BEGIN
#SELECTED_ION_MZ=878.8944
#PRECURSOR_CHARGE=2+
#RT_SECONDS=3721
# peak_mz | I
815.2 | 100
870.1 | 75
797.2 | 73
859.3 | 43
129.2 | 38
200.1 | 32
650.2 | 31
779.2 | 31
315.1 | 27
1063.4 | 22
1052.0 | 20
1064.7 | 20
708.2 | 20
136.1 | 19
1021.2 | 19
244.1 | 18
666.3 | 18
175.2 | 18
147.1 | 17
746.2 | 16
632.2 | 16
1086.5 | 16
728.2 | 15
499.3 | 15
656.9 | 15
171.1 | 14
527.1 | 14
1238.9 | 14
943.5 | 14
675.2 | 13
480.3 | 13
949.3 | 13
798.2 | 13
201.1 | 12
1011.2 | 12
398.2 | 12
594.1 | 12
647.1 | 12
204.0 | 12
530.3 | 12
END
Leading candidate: AQDYDTSVPNWEFGK
Confidence in the match: 0.99
Mods: none
Molecular formula: C79H109N19O27
Matched intensity: 33%
Bonds covered: 7 of 14
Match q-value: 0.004
Neutral mass: 1755.774 Da
Peak labels: y(1)-H2O (129.2), Imm-Y (136.1), y(1) (147.1), b(2) (200.1), y(2) (204.0), b(3) (315.1), y(4) (480.3), y(5) (666.3), y(13)²⁺ (779.2), p-H2O²⁺ (870.1), y(9) (1063.4)

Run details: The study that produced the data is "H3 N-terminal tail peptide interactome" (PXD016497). The analysed material came from Xenopus laevis. Conditions of this sample: material: egg extract; extract: biotinylated H3.3 N-terminal tail peptide pull-down, streptavidin beads. Cleaved with trypsin. Spectra from Orbitrap Fusion, fragmentation method HCD. MS2 resolution: low (0.5 m/z tolerance).